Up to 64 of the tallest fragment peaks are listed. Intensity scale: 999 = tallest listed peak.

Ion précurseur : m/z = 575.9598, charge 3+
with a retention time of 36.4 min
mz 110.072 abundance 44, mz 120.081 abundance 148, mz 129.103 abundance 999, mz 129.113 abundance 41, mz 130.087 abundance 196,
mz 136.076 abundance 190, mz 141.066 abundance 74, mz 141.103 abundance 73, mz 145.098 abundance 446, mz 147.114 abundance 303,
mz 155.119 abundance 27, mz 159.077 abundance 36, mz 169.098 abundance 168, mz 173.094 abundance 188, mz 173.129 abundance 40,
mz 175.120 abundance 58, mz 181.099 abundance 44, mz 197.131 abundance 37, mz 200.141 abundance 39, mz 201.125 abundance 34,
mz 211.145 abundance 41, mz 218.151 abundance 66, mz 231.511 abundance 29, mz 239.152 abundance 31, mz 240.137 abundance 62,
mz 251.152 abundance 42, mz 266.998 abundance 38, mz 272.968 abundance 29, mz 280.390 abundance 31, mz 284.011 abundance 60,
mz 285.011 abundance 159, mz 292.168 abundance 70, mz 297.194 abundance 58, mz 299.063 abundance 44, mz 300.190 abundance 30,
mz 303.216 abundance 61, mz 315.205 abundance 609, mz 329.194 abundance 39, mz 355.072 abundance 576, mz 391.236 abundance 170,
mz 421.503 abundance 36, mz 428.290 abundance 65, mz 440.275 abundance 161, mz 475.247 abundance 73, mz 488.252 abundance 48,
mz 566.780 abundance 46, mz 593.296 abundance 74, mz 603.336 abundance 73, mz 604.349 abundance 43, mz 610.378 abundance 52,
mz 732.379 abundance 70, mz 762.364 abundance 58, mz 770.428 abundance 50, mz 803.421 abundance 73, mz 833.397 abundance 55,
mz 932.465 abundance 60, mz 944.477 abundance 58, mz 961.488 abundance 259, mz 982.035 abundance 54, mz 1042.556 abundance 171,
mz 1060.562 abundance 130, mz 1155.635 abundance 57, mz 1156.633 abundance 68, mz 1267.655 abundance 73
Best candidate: TASDYKVASAEYHRK
How sure: very strong, 99%
Mods: none | Error: +5.4 ppm | Intensity explained: 49% | Backbone bonds with an ion: 9 of 14 | Source protein: Mortality factor 4-like protein 2 (MORF4L2, Q15014) | Protein positions: 272-286 | Order not fixed by the main ion series: T1-A2, S3-K6, A8-S9
Peak annotations: 110.072 imm(H); 129.103 y1-H2O; 129.113 imm(R); 130.087 y1-NH3; 136.076 imm(Y); 145.098 a2; 147.114 y1; 173.094 b2; 303.216 y2; 391.236 internal YKV; 440.275 y3; 603.336 y4; 732.379 y5; 803.421 y6; 944.477 y8-NH3; 961.488 y8; 1042.556 y9-H2O; 1060.562 y9

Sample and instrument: Derived from Homo sapiens. MS/MS fragmentation: HCD.